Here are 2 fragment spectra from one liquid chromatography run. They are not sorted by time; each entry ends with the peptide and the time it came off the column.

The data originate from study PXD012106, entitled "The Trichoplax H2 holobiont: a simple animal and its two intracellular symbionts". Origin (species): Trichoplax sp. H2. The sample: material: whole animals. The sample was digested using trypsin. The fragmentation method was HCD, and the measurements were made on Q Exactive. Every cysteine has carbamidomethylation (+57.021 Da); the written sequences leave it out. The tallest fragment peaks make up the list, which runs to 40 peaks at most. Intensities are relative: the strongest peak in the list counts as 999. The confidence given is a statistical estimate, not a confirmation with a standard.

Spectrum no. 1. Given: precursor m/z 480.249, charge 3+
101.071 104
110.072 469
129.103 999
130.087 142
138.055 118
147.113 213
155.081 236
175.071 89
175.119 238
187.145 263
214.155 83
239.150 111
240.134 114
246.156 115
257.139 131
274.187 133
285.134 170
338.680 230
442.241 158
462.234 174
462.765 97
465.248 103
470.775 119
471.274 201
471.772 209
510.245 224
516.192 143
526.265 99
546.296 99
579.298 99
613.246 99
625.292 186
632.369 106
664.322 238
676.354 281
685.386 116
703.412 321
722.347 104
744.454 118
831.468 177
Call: HFGPAPGVPHSHAK
Certainty: very high, 99%
Peak identities: imm. H at 110.072 | y1-H2O at 129.103 | y1-NH3 at 130.087 | y1 at 147.113 | a2 at 257.139 | b2 at 285.134 | y6(2+) at 338.680 | y4 at 442.241 | y9(2+) at 465.248 | b5 at 510.245 | y5 at 579.298 | b7 at 664.322 | y6 at 676.354
Retention time: 47.3 min

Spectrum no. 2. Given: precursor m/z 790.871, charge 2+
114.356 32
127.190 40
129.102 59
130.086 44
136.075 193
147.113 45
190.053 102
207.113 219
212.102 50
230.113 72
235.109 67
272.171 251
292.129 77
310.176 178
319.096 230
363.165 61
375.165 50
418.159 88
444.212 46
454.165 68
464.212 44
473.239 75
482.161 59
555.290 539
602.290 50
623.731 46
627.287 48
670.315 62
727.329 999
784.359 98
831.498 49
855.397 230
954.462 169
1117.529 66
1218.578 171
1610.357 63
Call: AYQTYVANN[Deamidated]GPEPR
Certainty: very high, 99%
Peak identities: imm. Y at 136.075 | a2 at 207.113 | internal QT-H2O at 212.102 | internal QT at 230.113 | b2 at 235.109 | y2 at 272.171 | internal YQ at 292.129 | b3 at 363.165 | b4 at 464.212 | y5 at 555.290 | y6 at 670.315 | y7 at 784.359 | y8 at 855.397 | y9 at 954.462 | y10 at 1117.529 | y11 at 1218.578
Retention time: 114.1 min